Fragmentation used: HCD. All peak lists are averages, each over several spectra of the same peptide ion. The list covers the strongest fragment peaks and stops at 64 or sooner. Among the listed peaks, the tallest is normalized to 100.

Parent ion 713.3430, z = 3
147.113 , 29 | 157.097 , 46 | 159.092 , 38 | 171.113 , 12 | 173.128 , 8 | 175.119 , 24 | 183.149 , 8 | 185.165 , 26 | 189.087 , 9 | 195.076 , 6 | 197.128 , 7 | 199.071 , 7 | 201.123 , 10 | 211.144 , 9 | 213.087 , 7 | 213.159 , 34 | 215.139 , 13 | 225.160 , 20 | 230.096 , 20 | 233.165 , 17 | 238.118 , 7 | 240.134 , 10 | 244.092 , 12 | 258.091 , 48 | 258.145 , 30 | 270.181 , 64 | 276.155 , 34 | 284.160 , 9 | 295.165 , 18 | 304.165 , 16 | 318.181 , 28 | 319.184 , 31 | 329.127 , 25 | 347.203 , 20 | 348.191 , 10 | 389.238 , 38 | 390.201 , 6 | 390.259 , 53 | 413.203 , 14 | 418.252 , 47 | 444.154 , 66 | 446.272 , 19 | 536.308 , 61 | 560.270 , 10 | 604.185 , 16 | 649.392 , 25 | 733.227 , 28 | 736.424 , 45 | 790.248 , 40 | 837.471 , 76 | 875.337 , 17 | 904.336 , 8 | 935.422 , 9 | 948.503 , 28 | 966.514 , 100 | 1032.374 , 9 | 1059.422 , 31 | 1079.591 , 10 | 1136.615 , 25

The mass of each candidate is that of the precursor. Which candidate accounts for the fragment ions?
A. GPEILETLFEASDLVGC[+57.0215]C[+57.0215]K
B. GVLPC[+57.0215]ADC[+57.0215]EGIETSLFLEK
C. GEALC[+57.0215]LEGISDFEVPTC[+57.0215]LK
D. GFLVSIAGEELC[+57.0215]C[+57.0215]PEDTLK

B (GVLPC[+57.0215]ADC[+57.0215]EGIETSLFLEK). Match counts for b and y ions: 1 for A, 13 for B, 1 for C and 2 for D.

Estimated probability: 99%
Matched peaks: 966.514 is y8, 837.471 is y7, 444.154 is PC[+57.0215]AD internal, 270.181 is b3, 536.308 is y4, 258.091 is PC[+57.0215] internal, 157.097 is b2, 736.424 is y6, 389.238 is y3, 213.159 is VL internal, 276.155 is y2, 1059.422 is b10, 258.145 is y2-H2O, 147.113 is y1, 948.503 is y8-H2O, 733.227 is PC[+57.0215]ADC[+57.0215]E internal, 185.165 is VL-CO internal, 649.392 is y5, 329.127 is PC[+57.0215]A internal, 1136.615 is y10, 230.096 is PC[+57.0215]-CO internal, 604.185 is PC[+57.0215]ADC[+57.0215] internal, 171.113 is GI internal, 348.191 is SLF internal, 201.123 is SL internal, 1079.591 is y9, 211.144 is LP internal, 189.087 is TS internal, 173.128 is SL-CO internal, 183.149 is LP-CO internal, 390.201 is FLE internal